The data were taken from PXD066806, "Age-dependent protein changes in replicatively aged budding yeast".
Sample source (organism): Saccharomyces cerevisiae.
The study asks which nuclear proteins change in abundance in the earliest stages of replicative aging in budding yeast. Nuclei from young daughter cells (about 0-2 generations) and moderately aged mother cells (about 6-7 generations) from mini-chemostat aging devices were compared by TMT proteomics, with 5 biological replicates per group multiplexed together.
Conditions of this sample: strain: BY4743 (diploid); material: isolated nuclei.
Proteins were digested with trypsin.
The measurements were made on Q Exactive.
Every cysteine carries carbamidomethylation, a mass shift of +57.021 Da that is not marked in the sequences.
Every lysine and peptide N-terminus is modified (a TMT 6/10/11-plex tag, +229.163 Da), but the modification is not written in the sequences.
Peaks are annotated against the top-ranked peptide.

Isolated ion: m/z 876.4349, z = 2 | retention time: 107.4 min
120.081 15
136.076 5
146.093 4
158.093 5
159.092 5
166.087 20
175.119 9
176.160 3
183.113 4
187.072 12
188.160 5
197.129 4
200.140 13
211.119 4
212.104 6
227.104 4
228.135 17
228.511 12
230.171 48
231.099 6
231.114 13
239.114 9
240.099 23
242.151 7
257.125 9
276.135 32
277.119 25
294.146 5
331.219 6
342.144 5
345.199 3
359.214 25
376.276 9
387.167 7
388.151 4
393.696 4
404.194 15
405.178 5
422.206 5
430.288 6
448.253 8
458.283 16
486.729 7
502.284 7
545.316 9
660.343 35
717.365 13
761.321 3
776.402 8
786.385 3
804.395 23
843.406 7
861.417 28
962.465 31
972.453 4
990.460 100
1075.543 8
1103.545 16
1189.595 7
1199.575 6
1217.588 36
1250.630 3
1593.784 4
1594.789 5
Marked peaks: y1 +F = 166.087; y2 +Q = 294.146; y3 +Q = 422.206; b1 +E = 359.214; b2 +V = 458.283; b3 +S = 545.316; b4 +D = 660.343; b5 +G = 717.365; b6 +S = 804.395; b7 +G = 861.417; b8 +E = 990.460; b9 +I = 1103.545; b10 +N = 1217.588; y2-H2O = 276.135; y2-NH3 = 277.119; y3-H2O = 404.194; y3-NH3 = 405.178; b6-H2O = 786.385; b7-H2O = 843.406; b8-H2O = 972.453; b10-H2O = 1199.575; a1 = 331.219; a2 = 430.288; a6 = 776.402; a8 = 962.465; a9 = 1075.543; a10 = 1189.595; int. GE = 187.072; int. IN-CO = 200.140; int. IN = 228.135; int. IQ = 242.151; int. QQ = 257.125; Imm-F = 120.081; tag ion = 230.171
Likeliest peptide: EVSDGSGEINIQQF (prob. 0.99)
PTMs: only the fixed ones
Theoretical neutral mass: 1750.8576 Da
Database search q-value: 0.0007
Protein match: Calmodulin (CMD1, P06787)
Neutral mass: 1750.855 Da
Specificity: one end was not made by the enzyme